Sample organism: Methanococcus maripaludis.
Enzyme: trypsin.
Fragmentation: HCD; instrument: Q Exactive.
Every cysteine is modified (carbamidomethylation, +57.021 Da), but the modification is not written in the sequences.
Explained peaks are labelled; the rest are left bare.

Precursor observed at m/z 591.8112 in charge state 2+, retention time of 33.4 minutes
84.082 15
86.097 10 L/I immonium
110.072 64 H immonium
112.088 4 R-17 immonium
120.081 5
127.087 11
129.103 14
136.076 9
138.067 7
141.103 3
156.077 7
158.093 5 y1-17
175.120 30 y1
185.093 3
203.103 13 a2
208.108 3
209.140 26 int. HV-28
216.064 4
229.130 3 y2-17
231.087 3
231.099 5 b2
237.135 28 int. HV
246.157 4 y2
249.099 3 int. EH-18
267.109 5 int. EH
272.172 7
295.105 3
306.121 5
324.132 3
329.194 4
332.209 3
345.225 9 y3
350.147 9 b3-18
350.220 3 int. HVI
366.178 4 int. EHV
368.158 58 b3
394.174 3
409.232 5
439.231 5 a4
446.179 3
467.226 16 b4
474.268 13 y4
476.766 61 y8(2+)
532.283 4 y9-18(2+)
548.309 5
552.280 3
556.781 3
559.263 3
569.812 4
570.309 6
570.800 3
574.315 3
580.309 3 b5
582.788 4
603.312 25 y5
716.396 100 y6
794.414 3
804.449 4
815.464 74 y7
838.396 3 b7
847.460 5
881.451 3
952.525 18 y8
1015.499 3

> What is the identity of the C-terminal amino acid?
R (arginine).

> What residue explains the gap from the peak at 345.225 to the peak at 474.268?
Here the gap is 129.043, a match for glutamate (E) with its residue mass of 129.043.

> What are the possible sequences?
TEHVIEEVAR
Certainty: 99%

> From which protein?
Thermosome subunit (H0S71_04300, A0A7J9S155), residues 373 to 382 (other genes whose proteins hold it: 3).

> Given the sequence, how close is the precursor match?
Calculated m/z 591.8093 implies an error of +3.2 ppm.

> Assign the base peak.
That peak, m/z 716.396, is y6: the last 6 residues (IEEVAR), charge 1+.